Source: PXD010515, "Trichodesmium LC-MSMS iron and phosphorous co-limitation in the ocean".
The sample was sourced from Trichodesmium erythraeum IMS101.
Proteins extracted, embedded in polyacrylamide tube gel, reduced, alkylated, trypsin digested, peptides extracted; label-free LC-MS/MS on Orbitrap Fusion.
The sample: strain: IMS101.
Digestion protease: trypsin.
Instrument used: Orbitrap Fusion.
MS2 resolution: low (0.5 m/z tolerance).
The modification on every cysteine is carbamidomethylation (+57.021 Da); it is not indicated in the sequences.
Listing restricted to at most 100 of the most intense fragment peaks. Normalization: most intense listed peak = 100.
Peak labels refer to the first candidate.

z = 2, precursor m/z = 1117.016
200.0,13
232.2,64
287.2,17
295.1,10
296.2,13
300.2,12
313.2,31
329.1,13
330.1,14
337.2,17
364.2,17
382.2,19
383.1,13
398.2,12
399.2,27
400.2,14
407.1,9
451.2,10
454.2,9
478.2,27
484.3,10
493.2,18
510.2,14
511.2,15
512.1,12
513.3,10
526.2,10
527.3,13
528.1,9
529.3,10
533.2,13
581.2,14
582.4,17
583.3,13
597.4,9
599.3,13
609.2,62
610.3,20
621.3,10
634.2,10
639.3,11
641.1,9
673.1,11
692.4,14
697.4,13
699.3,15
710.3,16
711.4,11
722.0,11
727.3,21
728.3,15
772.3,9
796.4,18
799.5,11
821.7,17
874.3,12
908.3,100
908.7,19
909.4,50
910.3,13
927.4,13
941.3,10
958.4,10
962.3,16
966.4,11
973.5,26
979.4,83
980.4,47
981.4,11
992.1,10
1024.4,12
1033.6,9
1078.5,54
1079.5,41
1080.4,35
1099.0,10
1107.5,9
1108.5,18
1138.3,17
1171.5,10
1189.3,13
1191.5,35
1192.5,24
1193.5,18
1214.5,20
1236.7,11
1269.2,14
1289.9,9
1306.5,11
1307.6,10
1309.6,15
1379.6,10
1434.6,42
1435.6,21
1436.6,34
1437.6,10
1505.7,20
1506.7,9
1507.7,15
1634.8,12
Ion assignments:
mz,ion
232.2,y2
478.2,y4
609.2,y5
908.3,y8
979.4,y9
1078.5,y10
1191.5,y11
1306.5,y12
1434.6,y14
1505.7,y15
1634.8,y16
200.0,b2
313.2,b3
599.3,b6
728.3,b7
799.5,b8
927.4,b10
329.1,y3-H2O
330.1,y3-NH3
962.3,y9-NH3
295.1,b3-H2O
296.2,b3-NH3
382.2,b4-H2O
511.2,b5-NH3
581.2,b6-H2O
582.4,b6-NH3
710.3,b7-H2O
1024.4,b11-H2O
1236.7,b13-H2O
610.3,y5 isotope
980.4,y9 isotope
1079.5,y10 isotope
1192.5,y11 isotope
1307.6,y12 isotope
1435.6,y14 isotope
1506.7,y15 isotope
Best hit: QALSQAEAGADIVAPSDMMDGR
Conf.: 99%
Mods: none; Formula: C90H149N27O35S2; Share of listed intensity explained: 51%; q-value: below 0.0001; Protein match: Delta-aminolevulinic acid dehydratase (Tery_4608, Q10VZ2); Taxon: Trichodesmium erythraeum; Precursor neutral mass: 2232.017 Da; Order not fixed by the main ion series: Q1-A2, S4-A6, G9-A10, P15-D17, M19-D20, G21-R22